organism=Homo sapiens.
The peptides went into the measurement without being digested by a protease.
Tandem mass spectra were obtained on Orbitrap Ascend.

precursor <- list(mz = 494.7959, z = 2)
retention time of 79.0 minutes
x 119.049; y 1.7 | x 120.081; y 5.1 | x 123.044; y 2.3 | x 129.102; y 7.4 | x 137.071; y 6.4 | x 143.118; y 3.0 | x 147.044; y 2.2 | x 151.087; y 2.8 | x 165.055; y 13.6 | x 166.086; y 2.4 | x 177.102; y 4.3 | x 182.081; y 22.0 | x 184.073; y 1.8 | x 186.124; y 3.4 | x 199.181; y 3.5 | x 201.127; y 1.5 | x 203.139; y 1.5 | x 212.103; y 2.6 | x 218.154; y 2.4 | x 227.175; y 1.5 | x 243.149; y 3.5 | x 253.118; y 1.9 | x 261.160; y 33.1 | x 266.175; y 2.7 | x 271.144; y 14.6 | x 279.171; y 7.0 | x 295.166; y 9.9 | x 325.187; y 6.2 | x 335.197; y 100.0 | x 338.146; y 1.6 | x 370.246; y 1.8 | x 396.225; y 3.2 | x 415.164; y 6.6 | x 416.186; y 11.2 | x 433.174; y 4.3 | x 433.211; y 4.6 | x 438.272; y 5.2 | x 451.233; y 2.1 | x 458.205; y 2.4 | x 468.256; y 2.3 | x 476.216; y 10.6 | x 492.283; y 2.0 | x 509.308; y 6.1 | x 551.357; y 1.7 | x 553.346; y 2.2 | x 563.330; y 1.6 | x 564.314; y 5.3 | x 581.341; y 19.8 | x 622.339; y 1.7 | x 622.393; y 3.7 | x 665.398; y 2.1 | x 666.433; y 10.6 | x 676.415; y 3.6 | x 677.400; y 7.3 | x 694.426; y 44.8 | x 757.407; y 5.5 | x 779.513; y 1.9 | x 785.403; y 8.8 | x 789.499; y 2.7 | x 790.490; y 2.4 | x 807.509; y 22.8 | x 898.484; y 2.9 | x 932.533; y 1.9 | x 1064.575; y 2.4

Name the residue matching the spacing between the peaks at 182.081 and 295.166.
The residue mass of leucine or isoleucine (L/I) is 113.084, which matches the gap of 113.085.

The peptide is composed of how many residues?
A total of 9 residues.

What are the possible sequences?
  GKAPNILLY (very strong, 98%)

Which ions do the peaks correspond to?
[(182.081, "y(1)"), (186.124, "b(2)"), (295.166, "y(2)"), (325.187, "PNI internal"), (396.225, "APNI internal"), (438.272, "PNIL internal"), (451.233, "b(5)-NH3"), (468.256, "b(5)"), (551.357, "PNILL internal"), (553.346, "a(6)"), (563.330, "b(6)-H2O"), (564.314, "b(6)-NH3"), (581.341, "b(6)"), (666.433, "a(7)"), (676.415, "b(7)-H2O"), (677.400, "b(7)-NH3"), (694.426, "b(7)"), (779.513, "a(8)"), (789.499, "b(8)-H2O"), (790.490, "b(8)-NH3"), (807.509, "b(8)")]

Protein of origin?
Biotin--protein ligase (HLCS, P50747), residues 159 to 167.